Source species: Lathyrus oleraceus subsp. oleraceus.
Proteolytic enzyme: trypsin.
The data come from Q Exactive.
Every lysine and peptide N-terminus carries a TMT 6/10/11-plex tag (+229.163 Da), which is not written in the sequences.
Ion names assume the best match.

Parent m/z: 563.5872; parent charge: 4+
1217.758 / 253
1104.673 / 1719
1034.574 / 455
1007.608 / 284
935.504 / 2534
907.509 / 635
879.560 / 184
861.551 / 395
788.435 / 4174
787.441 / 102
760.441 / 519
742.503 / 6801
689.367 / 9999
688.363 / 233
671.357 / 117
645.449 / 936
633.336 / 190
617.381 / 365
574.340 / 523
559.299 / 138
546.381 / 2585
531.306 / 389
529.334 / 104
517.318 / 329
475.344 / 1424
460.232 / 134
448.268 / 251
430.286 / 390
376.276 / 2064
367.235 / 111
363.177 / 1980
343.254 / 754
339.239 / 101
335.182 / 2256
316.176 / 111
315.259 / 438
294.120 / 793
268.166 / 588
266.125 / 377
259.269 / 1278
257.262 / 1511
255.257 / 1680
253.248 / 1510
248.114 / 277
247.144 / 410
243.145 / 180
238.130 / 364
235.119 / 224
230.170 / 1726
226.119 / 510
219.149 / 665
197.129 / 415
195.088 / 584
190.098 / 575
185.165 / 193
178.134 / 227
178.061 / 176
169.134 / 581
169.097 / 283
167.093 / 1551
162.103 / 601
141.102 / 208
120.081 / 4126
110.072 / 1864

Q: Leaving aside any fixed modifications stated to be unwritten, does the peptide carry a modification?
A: No, nothing to report.

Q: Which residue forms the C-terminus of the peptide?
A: K (lysine).

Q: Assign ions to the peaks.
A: 376.276 is y1, 475.344 is y2, 546.381 is y3, 645.449 is y4, 742.503 is y5, 879.560 is y6, 1104.673 is y9, 1217.758 is y10, 343.254 is b1, 430.286 is b2, 517.318 is b3, 574.340 is b4, 689.367 is b5, 788.435 is b6, 935.504 is b7, 1034.574 is b8, 671.357 is b5-H2O, 315.259 is a1, 760.441 is a6, 907.509 is a7, 141.102 is internal PA-CO, 167.093 is internal GH-CO, 169.097 is internal PA, 169.134 is internal PV-CO, 195.088 is internal GH, 197.129 is internal PV, 219.149 is internal VF-CO, 226.119 is internal PAG, 235.119 is internal HP, 247.144 is internal VF, 266.125 is internal AGH, 268.166 is internal PVA, 363.177 is internal PAGH, 367.235 is internal PVAV, 460.232 is internal PAGHP, 559.299 is internal PAGHPV, 110.072 is Imm-H, 120.081 is Imm-F, 230.170 is intact tag

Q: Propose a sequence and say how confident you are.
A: {"LSSGDVFVIPAGHPVAVK": 0.99}